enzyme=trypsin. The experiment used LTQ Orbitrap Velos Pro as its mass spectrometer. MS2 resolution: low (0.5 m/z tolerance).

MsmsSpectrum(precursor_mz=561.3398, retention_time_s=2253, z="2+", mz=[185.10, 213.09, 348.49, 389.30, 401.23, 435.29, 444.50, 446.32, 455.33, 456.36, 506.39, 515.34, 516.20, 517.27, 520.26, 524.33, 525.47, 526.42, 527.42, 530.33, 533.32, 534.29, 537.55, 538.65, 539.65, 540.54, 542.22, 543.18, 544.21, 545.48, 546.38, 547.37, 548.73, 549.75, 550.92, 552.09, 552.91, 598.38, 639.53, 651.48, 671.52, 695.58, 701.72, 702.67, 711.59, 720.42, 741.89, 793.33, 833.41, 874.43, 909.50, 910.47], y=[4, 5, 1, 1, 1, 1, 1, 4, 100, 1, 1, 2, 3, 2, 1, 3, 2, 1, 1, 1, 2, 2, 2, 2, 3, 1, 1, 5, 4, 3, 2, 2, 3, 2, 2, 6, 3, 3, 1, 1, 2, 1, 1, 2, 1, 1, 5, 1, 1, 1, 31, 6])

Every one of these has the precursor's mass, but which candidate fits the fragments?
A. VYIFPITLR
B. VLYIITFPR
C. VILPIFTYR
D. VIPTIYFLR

Answer D: VIPTIYFLR.

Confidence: good
Peak annotations: a2 185.10, b2 213.09, y7++ 455.33, b5 524.33, y4 598.38, y7 909.50, y7 iso1 910.47